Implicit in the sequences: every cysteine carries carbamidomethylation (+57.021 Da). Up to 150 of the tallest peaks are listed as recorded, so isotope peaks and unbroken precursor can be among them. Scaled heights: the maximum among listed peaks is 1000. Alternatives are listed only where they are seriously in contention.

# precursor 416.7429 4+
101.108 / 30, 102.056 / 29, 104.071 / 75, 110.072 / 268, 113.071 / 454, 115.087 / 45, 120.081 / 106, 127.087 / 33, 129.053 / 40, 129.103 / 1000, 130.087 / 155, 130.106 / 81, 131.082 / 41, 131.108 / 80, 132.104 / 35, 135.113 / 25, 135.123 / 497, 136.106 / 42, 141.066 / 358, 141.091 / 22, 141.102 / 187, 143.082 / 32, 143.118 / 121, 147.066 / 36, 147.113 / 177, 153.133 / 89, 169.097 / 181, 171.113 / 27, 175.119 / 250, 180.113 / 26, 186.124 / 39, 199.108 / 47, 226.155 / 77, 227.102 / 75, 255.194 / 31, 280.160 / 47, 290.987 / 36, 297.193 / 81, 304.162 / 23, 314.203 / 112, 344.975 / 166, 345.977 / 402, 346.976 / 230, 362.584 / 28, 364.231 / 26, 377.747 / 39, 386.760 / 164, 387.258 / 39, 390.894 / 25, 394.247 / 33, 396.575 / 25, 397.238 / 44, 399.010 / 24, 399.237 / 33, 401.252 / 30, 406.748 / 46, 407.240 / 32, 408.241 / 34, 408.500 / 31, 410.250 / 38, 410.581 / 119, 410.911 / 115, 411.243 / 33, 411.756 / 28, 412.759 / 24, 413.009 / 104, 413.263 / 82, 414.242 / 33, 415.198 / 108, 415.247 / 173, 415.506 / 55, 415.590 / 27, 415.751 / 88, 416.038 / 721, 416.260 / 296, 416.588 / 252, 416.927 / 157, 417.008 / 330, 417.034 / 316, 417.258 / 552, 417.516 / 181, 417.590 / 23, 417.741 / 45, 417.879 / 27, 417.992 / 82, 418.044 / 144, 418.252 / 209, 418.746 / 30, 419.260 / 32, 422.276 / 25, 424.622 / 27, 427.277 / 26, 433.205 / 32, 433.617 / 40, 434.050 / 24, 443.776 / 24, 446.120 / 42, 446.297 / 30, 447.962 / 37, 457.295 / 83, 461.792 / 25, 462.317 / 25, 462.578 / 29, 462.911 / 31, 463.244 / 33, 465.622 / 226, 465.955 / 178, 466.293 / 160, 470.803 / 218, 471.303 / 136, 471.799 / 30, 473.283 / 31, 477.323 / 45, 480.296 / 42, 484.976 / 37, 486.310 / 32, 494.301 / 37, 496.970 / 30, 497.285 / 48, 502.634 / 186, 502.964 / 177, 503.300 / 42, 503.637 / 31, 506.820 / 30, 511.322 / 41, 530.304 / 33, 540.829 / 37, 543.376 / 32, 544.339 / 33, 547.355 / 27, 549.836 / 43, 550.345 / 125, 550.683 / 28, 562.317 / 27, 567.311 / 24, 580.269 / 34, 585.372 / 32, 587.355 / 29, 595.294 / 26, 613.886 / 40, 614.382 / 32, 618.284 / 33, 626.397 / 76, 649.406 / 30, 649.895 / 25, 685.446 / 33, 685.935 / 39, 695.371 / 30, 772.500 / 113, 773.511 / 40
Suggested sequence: [Carbamyl]-PEPAKSAPAPKKGSKK
P(correct): 0.99
Mods: carbamylation on the N-terminus
Molecular formula: C73H126N22O22
Measured neutral mass: 1662.942 Da
Residues whose order the peaks leave open: S6-A7, P10-K11, K12-S14
Interpreted peaks: 101.108: K immonium, 102.056: E immonium, 113.071: a1, 129.103: y1-H2O, 130.087: y1-NH3, 130.106: y1-H2O isotope, 141.066: b1, 147.113: y1, 297.193: int PAK, 314.203: y9+++, 377.747: y7-H2O++, 386.760: y7++, 387.258: y7++ isotope, 394.247: int PAPK, 401.252: y4-H2O, 413.263: y8-H2O++, 422.276: y8++, 461.792: y9-H2O++, 465.622: y14+++, 465.955: y14+++ isotope, 466.293: y14+++ 2nd isotope, 470.803: y9++, 471.303: y9++ isotope, 540.829: y11-H2O++, 547.355: y5, 549.836: y11++, 613.886: y12++, 626.397: int PKKGSK, 649.406: y13++, 695.371: b14++, 772.500: y7, 773.511: y7 isotope

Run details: The sample derives from Homo sapiens. Digestion was done with trypsin. The spectra were recorded with HCD fragmentation.